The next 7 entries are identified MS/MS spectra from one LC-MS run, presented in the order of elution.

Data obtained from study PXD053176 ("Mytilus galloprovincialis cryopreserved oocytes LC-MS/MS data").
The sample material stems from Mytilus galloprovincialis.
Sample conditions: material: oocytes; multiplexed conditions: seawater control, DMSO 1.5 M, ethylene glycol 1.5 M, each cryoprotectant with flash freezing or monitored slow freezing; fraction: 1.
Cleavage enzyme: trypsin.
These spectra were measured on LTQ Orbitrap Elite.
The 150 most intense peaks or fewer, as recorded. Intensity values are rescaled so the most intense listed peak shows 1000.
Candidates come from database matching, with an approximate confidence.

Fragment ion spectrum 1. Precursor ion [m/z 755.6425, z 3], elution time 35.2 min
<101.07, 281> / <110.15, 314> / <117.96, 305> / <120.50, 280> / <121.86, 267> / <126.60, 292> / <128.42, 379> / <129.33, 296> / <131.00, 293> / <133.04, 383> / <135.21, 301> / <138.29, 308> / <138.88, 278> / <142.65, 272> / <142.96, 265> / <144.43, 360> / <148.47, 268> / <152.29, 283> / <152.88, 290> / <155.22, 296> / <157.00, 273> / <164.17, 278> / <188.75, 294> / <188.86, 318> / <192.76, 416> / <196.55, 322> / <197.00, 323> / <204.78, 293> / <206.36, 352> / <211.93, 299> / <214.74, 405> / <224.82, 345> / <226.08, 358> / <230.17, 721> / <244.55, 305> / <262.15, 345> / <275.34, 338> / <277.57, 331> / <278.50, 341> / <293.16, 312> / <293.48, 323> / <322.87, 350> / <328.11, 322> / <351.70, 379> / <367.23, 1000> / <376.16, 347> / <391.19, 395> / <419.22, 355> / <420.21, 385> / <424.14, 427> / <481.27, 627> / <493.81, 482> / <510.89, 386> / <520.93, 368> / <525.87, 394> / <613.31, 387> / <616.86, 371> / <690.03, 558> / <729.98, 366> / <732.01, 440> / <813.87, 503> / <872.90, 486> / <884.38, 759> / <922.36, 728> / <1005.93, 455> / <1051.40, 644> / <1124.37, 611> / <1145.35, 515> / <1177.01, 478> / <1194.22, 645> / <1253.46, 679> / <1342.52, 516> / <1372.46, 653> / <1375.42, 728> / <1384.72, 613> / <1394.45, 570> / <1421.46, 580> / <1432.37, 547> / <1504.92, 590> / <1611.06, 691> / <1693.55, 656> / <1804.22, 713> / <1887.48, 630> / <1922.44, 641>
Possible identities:
1) (+229.16)-HNC(+57.02)QDQSDEGGQC(+57.02)EESR [very strong]
Modified residues: a TMT 6/10/11-plex tag on the N-terminus, carbamidomethylation on C3 and carbamidomethylation on C13
Explained intensity: 19%
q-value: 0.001
Precursor neutral mass: 2263.906 Da
What each peak is:
ion	m/z
b1	367.23
b5	884.38
y8	922.36
whole tag	230.17
y11	1253.46
y9	1051.40
b2	481.27
y3	391.19
a3	613.31
Imm-C(cam)	133.04
y2	262.15
Imm-Q	101.07

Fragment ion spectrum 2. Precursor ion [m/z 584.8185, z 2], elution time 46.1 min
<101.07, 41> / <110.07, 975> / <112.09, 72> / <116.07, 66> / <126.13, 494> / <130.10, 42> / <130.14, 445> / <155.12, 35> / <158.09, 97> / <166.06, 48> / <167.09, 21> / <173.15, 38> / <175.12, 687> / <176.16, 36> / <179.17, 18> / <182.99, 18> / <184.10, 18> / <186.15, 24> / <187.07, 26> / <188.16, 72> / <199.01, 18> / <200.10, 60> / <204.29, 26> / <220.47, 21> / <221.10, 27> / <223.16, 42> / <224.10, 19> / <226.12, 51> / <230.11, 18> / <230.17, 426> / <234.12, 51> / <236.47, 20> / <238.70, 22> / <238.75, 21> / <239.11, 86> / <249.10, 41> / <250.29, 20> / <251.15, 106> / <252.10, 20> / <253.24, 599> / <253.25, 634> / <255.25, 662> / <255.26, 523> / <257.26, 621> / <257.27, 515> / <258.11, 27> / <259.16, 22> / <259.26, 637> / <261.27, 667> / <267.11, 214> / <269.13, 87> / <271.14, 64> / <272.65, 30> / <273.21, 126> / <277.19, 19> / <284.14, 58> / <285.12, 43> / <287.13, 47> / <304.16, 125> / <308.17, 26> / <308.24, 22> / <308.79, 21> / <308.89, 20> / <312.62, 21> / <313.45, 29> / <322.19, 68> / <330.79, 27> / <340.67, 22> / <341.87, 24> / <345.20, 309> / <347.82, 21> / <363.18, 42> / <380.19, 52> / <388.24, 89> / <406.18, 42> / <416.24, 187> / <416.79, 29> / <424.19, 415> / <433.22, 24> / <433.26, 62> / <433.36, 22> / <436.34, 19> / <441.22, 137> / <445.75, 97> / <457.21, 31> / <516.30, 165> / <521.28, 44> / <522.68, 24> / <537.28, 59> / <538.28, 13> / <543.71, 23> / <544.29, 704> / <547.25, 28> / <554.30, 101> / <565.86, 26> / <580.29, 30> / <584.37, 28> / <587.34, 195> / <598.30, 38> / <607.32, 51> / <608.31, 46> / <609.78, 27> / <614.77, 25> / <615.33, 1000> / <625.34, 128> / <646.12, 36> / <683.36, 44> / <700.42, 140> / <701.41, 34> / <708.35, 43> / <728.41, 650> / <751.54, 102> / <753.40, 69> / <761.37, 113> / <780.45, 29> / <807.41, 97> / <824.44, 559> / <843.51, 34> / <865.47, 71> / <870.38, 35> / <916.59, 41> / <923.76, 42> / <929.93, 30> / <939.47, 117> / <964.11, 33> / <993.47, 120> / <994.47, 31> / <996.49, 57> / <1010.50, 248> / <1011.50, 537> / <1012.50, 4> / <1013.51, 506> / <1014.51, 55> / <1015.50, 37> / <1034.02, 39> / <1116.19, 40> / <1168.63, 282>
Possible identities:
1) (+229.16)-DAQALHER [very strong]
Modified residues: a TMT 6/10/11-plex tag on the N-terminus
Explained intensity: 48%
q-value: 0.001
Precursor neutral mass: 1167.622 Da
What each peak is:
ion	m/z
b4	615.33
Imm-H	110.07
b3	544.29
y1	175.12
b5	728.41
y7	824.44
reporter	126.13
reporter	130.14
whole tag	230.17
y3-NH3	424.19
b1	345.20
prec	1168.63
a4	587.34
b2	416.24
a3	516.30
a5	700.42
y3	441.22
y5	625.34
y2	304.16
y4	554.30
y1-NH3	158.09
y7-NH3	807.41
a2	388.24
Imm-R-NH3	112.09
b6	865.47
y6	753.40
int ALH	322.19
int AQA	271.14
y4-NH3	537.28
int LHE	380.19
y2-NH3	287.13
y5-NH3	608.31
Imm-Q	101.07
b4-NH3	598.30
y4-NH3 isotope	538.28

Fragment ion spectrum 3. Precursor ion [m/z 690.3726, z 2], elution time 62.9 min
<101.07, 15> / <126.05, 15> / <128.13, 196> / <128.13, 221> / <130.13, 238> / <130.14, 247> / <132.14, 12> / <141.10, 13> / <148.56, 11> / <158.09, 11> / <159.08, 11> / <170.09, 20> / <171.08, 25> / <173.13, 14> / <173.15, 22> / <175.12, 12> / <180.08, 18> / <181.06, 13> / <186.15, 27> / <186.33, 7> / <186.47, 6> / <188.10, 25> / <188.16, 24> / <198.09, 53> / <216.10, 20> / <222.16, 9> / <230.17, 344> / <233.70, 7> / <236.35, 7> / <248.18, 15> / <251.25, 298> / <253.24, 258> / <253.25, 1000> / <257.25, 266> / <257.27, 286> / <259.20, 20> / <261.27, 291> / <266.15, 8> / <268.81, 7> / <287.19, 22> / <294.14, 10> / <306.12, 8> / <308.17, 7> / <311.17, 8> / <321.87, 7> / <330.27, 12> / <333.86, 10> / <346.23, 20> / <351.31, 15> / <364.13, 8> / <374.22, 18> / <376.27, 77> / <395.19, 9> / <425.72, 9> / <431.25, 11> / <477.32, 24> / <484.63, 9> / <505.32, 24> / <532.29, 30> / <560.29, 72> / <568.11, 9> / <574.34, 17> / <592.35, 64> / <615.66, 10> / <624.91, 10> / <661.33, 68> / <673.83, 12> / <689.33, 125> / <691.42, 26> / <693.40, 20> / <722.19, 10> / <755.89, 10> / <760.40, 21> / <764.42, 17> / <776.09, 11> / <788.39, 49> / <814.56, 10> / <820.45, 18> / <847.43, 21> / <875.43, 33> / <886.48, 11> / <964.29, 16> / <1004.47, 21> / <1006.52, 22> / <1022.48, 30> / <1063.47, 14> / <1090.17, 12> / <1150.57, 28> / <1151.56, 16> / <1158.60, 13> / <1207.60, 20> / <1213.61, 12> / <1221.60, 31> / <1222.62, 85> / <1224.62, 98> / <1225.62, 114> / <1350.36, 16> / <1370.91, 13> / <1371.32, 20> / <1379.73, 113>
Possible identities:
1) (+229.16)-GSGEEVSEK(+229.16) [strong]
Modified residues: a TMT 6/10/11-plex tag on the N-terminus and a TMT 6/10/11-plex tag on K9
Explained intensity: 33%
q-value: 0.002
Precursor neutral mass: 1378.731 Da
What each peak is:
ion	m/z
whole tag	230.17
reporter	130.14
reporter	130.13
reporter	128.13
reporter	128.13
prec	1379.73
y1	376.27
b4	560.29
y3	592.35
b6	788.39
b7	875.43
a4	532.29
y2	505.32
b1	287.19
y7	1006.52
b8	1004.47
a7	847.43
a6	760.40
a2	346.23
a1	259.20
b2	374.22
y5	820.45
y3-H2O	574.34
b3	431.25

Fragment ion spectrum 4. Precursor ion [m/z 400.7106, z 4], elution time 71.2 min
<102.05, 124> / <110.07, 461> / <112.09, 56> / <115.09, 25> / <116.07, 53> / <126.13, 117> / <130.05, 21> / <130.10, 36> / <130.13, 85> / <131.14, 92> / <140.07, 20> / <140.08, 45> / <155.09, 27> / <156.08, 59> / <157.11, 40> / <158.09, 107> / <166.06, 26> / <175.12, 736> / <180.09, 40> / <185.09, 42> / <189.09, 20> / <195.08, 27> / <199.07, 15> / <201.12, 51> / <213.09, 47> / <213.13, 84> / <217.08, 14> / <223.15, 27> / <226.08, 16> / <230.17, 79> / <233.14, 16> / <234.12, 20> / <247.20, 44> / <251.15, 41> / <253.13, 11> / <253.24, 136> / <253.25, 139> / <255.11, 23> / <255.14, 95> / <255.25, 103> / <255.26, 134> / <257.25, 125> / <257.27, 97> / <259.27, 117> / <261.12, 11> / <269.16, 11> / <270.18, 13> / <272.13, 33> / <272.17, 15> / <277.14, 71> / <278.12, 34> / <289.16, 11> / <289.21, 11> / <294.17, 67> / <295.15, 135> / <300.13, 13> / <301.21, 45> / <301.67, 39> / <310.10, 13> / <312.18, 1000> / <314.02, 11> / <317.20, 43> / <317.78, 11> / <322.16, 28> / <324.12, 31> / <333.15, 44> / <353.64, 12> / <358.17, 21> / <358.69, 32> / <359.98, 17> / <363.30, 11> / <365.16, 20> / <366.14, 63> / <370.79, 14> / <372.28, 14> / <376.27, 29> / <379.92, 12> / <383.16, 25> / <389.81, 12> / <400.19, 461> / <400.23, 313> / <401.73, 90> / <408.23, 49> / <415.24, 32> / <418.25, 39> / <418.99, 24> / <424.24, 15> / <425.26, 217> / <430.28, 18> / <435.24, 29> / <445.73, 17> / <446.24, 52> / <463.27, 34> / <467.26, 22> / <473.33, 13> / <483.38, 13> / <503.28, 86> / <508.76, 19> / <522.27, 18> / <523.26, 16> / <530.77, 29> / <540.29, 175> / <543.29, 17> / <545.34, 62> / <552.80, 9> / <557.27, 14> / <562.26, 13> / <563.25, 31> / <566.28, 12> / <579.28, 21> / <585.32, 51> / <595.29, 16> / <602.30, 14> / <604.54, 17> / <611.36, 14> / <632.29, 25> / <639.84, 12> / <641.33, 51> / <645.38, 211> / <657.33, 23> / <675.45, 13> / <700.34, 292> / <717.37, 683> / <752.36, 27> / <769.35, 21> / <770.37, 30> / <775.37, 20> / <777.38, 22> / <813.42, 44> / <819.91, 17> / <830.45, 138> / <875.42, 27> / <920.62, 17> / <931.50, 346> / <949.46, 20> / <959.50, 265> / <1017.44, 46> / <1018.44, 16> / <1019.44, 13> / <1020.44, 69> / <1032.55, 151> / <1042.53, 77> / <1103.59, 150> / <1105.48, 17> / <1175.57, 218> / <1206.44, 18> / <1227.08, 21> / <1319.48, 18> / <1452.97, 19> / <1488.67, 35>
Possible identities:
1) (+229.16)-SERDLETDLHR [very strong]
Modified residues: a TMT 6/10/11-plex tag on the N-terminus
Explained intensity: 57%
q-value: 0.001
Precursor neutral mass: 1598.813 Da
What each peak is:
ion	m/z
y2	312.18
y1	175.12
b4	717.37
Imm-H	110.07
a6	931.50
b4-NH3	700.34
b6	959.50
b8	1175.57
y3	425.26
y4	540.29
b5	830.45
y2-NH3	295.15
Imm-E	102.05
reporter	126.13
y1-NH3	158.09
reporter	131.14
reporter	130.13
y3(2+)	213.13
whole tag	230.17
b7-H2O	1042.53
y2-H2O	294.17
Imm-R-NH3	112.09
b2	446.24
b3-NH3	585.32
y5	641.33
y3-NH3	408.23
b1	317.20
int LH	251.15
y1-H2O	157.11
b3(2+)	301.67
a2	418.25
int RD	272.13
y6	770.37
b7(2+)	530.77
int LH-CO	223.15
y6-H2O	752.36
b8-H2O(2+)	579.28
int TD-CO	189.09
y4-H2O	522.27
y4-NH3	523.26
int TD-H2O	199.07
int TD	217.08
a1	289.21

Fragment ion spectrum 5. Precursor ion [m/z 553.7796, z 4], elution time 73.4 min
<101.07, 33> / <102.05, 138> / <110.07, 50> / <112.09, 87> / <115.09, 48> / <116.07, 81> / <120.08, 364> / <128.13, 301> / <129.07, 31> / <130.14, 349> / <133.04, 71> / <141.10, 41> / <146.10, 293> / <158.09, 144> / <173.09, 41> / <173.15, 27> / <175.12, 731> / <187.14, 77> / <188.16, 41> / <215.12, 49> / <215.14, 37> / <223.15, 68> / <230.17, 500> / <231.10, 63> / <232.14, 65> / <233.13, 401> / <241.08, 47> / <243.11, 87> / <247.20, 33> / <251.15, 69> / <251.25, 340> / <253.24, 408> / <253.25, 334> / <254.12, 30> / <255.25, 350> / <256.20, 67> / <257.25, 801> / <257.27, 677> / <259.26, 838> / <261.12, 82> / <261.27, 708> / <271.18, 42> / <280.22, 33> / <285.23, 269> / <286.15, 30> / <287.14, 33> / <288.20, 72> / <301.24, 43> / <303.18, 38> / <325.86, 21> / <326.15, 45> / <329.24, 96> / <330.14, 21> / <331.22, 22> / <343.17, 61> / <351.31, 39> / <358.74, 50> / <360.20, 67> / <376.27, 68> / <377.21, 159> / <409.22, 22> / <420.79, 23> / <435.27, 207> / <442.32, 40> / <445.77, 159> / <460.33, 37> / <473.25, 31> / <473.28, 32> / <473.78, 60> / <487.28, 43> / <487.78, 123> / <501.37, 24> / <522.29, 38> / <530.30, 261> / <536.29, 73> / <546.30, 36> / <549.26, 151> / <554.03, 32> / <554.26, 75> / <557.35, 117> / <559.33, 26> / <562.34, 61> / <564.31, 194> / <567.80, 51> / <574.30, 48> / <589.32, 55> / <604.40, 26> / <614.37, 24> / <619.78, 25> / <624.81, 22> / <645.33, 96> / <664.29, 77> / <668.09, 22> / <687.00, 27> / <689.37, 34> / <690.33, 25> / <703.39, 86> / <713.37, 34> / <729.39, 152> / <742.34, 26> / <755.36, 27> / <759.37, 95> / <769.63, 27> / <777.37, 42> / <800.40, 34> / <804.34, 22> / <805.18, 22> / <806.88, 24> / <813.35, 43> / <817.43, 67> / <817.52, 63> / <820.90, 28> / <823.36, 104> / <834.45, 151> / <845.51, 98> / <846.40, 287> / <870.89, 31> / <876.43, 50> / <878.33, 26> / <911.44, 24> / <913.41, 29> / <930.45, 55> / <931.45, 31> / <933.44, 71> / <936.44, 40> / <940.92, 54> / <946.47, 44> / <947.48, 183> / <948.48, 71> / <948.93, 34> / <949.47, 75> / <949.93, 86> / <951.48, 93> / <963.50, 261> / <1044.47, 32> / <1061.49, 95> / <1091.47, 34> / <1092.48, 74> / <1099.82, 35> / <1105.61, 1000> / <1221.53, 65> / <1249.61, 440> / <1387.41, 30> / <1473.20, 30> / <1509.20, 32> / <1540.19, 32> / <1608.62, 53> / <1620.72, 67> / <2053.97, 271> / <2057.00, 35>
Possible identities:
1) (+229.16)-K(+229.16)EEEC(+57.02)DENREFIR [very strong]
Modified residues: a TMT 6/10/11-plex tag on the N-terminus, a TMT 6/10/11-plex tag on K1 and carbamidomethylation on C5
Explained intensity: 28%
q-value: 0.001
Precursor neutral mass: 2211.089 Da
What each peak is:
ion	m/z
y1	175.12
whole tag	230.17
b6	1249.61
Imm-F	120.08
reporter	130.14
reporter	128.13
y7	963.50
y3	435.27
y4	564.31
y6	834.45
y1-NH3	158.09
Imm-E	102.05
b4(2+)	487.78
b3	845.51
y8-NH3	1061.49
Imm-R-NH3	112.09
y5-NH3	703.39
y2	288.20
Imm-C(cam)	133.04
y6-NH3	817.43
y9-NH3	1221.53
a3	817.52
b5(2+)	567.80
b2(2+)	358.74
y7-NH3	946.47
y12(2+)	813.35
y2-NH3	271.18
y4-H2O	546.30
y7-H2O(2+)	473.25
y9(2+)	619.78
y12-H2O(2+)	804.34
y6-NH3(2+)	409.22

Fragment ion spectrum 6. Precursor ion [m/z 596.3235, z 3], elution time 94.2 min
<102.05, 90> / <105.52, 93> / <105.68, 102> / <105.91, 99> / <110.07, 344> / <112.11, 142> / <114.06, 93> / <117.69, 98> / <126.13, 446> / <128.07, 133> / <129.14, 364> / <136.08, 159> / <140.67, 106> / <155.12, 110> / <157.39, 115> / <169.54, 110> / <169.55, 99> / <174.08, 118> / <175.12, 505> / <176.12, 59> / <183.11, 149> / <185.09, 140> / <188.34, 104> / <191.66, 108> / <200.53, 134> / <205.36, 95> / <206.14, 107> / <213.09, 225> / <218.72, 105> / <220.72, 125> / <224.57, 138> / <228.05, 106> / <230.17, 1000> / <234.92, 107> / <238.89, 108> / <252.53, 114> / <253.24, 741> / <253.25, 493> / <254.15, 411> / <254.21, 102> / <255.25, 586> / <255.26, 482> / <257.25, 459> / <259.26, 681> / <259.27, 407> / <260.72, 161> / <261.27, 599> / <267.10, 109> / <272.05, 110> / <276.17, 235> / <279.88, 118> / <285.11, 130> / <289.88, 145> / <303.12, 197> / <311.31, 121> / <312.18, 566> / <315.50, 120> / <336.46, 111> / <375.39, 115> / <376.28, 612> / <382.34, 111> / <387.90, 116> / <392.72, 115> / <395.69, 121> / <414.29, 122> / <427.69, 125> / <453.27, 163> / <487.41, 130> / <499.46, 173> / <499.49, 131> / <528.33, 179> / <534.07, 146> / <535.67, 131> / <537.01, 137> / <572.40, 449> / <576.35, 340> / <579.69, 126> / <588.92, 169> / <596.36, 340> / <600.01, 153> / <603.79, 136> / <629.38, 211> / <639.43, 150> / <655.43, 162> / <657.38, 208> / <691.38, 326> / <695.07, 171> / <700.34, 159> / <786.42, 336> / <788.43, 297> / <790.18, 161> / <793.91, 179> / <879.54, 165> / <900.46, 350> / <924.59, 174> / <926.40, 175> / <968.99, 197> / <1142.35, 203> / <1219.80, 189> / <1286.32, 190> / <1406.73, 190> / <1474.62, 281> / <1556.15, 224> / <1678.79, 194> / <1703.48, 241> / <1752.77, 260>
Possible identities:
1) (+229.16)-ALNEENVPDEAK(+229.16) [strong]
Modified residues: a TMT 6/10/11-plex tag on the N-terminus and a TMT 6/10/11-plex tag on K12
Explained intensity: 21%
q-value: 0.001
Precursor neutral mass: 1785.949 Da
What each peak is:
ion	m/z
whole tag	230.17
y1	376.28
reporter	126.13
reporter	129.14
b6	900.46
y3	576.35
b5	786.42
y4	691.38
y5	788.43
a4	629.38
b4	657.38
b3	528.33
b2	414.29
Imm-E	102.05

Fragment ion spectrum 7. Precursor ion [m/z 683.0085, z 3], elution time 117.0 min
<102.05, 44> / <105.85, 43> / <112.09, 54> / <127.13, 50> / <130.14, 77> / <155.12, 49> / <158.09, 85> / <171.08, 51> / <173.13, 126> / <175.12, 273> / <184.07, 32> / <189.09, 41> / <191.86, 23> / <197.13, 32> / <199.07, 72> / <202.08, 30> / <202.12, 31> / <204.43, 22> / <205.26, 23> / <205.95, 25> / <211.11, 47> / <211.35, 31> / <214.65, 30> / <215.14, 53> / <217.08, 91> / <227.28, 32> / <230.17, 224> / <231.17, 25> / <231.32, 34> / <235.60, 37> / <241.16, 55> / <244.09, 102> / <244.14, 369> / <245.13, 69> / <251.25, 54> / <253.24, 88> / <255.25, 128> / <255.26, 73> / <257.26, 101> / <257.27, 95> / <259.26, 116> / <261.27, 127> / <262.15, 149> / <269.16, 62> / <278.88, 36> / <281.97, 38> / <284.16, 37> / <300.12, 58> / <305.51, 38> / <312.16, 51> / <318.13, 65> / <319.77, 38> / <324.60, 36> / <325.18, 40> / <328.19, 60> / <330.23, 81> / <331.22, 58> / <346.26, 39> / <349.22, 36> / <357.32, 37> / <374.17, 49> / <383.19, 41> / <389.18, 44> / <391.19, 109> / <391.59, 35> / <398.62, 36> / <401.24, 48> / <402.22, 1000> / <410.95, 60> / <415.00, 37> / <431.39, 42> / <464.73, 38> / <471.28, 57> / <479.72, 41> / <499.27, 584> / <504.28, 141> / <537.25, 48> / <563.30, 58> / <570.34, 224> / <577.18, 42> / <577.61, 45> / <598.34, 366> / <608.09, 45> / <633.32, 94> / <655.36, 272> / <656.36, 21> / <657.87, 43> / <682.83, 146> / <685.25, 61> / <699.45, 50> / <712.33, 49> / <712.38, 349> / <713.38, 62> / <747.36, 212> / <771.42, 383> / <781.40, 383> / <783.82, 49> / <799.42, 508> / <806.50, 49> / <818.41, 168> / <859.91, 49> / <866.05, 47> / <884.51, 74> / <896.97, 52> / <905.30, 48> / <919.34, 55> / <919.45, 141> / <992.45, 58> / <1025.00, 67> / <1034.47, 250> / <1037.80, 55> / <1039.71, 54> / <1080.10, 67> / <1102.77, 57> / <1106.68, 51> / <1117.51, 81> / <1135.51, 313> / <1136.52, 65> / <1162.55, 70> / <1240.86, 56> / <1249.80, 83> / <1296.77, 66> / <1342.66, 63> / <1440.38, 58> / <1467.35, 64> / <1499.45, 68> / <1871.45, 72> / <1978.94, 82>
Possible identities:
1) (+229.16)-GDPVGGSLTDTANEIESR [very strong]
Modified residues: a TMT 6/10/11-plex tag on the N-terminus
Explained intensity: 63%
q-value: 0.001
Precursor neutral mass: 2046.004 Da
What each peak is:
ion	m/z
b2	402.22
b3	499.27
b7	799.42
b7-H2O	781.40
a7	771.42
y2-H2O	244.14
b4	598.34
b6	712.38
y10	1135.51
y1	175.12
b5	655.36
y9	1034.47
a4	570.34
whole tag	230.17
y6	747.36
y7	818.41
y2	262.15
y4	504.28
y8	919.45
y3	391.19
int NE	244.09
y5	633.32
int TD	217.08
y1-NH3	158.09
y10-H2O	1117.51
reporter	130.14
int TD-H2O	199.07
y2-NH3	245.13
y10 isotope	1136.52
int TDT	318.13
b6 isotope	713.38
int TDT-H2O	300.12
a3	471.28
Imm-R-NH3	112.09
int LT	215.14
int DPV	312.16
reporter	127.13
y3-NH3	374.17
Imm-E	102.05
int TD-CO	189.09
int GGS-H2O	184.07
int PV	197.13
int GGS	202.08
whole tag isotope	231.17
b5 isotope	656.36